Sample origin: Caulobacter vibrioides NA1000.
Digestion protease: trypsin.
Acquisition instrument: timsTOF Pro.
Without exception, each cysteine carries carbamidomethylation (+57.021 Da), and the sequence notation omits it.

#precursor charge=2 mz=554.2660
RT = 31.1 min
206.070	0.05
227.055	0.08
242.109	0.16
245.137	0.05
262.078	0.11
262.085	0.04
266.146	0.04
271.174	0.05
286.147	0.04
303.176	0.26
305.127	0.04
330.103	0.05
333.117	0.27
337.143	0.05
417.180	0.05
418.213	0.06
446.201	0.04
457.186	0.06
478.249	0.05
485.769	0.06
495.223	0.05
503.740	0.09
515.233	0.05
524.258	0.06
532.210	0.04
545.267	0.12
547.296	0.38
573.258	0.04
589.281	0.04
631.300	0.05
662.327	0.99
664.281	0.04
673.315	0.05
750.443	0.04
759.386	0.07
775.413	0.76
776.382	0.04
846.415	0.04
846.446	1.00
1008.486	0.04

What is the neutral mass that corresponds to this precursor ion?
Mass (neutral) 1106.517 Da, computed as (m/z − 1.00728) × 2.

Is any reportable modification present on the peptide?
No modification to report.

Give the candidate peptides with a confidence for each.
TCALDMIGAR [99%]

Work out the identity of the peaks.
b2 262.085, y3-NH3 286.147, y3 303.176, a3 305.127, b3 333.117, int(DMIG) 417.180, a4 418.213, b4 446.201, y9-NH3++ 495.223, y9++ 503.740, precursor-H2O++ 545.267, y5 547.296, y6 662.327, y7 775.413, y8 846.446

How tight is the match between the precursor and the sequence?
Taking 554.2679 as the calculated m/z, the error equals -3.4 ppm.